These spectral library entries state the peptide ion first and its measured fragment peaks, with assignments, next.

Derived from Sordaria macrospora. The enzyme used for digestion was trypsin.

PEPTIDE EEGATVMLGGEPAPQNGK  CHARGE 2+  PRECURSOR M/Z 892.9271
212.103:6%
241.081:7% (b2-H2O)
298.103:10% (b3-H2O)
311.170:4%
316.113:6% (b3)
318.177:12% (y3)
323.135:6%
340.162:5% (PQN internal)
341.144:12% (GGEP internal)
369.139:5% (b4-H2O)
387.149:4% (b4)
440.215:8% (y9-H2O^2)
452.176:22%
459.207:4%
470.187:19% (b5-H2O)
488.206:6%
508.256:6%
523.249:5%
525.277:9%
526.262:15% (y5-NH3)
541.259:5%
543.288:100% (y5)
551.245:20%
569.256:24% (b6-H2O)
587.270:7% (b6)
693.368:4%
694.352:8% (y7-NH3)
700.294:12% (b7-H2O)
711.378:82% (y7)
813.379:6% (b8-H2O)
822.409:5% (y8-H2O)
840.423:5% (y8)
897.440:18% (y9)
937.433:6% (y10-NH3)
954.462:83% (y10)
1067.547:51% (y11)
1181.544:5%
1198.587:59% (y12)
1297.653:19% (y13)
1398.698:14% (y14)
Confidence: 0.99

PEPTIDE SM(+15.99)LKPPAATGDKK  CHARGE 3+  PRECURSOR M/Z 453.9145
105.234:6%
110.072:11%
126.417:6%
126.435:8%
126.457:5%
129.103:100% (y1-H2O)
130.087:11% (y1-NH3)
136.039:7%
143.081:12% (AA internal)
147.112:13% (y1)
154.050:28%
171.077:9% (b2-CH4SO)
200.039:10%
235.075:46% (b2)
242.184:11% (LK internal)
274.656:9% (y5^2)
275.207:47% (y2)
301.790:17%
307.228:6%
348.160:8% (b3)
404.326:8%
433.745:9% (y9-H2O^2)
435.833:15%
442.745:26% (y9^2)
447.259:14% (y4)
548.303:47% (y5)
559.314:11%
573.303:15% (b5)
610.282:16%
619.338:38% (y6)
690.378:13% (y7)
738.373:10%
741.404:16% (b7)
787.437:10% (y8)
884.480:37% (y9)
Confidence: 0.99